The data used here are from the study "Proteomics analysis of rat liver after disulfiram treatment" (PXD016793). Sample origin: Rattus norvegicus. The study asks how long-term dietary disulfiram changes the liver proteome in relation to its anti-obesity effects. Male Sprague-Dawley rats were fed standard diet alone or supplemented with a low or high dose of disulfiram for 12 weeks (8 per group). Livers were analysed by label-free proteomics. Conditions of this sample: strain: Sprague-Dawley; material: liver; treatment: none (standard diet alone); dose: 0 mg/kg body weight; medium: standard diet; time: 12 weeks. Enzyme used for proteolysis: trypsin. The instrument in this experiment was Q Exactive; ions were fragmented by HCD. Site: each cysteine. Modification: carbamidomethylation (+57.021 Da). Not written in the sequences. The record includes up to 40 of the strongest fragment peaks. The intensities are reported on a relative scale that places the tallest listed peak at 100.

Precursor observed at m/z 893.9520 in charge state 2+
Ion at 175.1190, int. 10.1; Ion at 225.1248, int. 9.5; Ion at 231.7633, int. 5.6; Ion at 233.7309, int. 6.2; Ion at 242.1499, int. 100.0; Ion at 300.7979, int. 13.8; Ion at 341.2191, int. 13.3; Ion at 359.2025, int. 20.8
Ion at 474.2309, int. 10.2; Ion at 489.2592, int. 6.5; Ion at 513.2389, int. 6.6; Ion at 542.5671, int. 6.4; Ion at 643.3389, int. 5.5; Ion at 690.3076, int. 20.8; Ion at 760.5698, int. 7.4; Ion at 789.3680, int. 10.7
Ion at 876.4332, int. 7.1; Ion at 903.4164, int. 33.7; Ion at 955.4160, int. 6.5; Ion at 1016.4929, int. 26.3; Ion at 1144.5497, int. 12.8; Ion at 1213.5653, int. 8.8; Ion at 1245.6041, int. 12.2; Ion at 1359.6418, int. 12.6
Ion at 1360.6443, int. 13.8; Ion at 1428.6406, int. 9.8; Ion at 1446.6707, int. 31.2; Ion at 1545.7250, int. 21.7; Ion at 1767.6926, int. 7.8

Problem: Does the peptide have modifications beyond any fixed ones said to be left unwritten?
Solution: None.

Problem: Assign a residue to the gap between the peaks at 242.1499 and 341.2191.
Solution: gap=99.0692; residue=valine (V); residue mass=99.0684

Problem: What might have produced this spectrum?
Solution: IQVSNTQINVTDDSPR
Probability: 99%
Other possibilities: none

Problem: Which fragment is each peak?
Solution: 175.1190 = y1 | 225.1248 = b2-NH3 | 242.1499 = b2 | 341.2191 = b3 | 359.2025 = y3 | 474.2309 = y4 | 643.3389 = b6 | 690.3076 = y6 | 789.3680 = y7 | 903.4164 = y8 | 1016.4929 = y9 | 1144.5497 = y10 | 1245.6041 = y11 | 1359.6418 = y12 | 1360.6443 = y12 13C | 1446.6707 = y13 | 1545.7250 = y14

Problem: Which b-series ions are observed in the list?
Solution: b2, b3 and b6.

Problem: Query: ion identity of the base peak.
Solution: Identity of m/z 242.1499: b2 - the first 2 residues (IQ), charge 1+.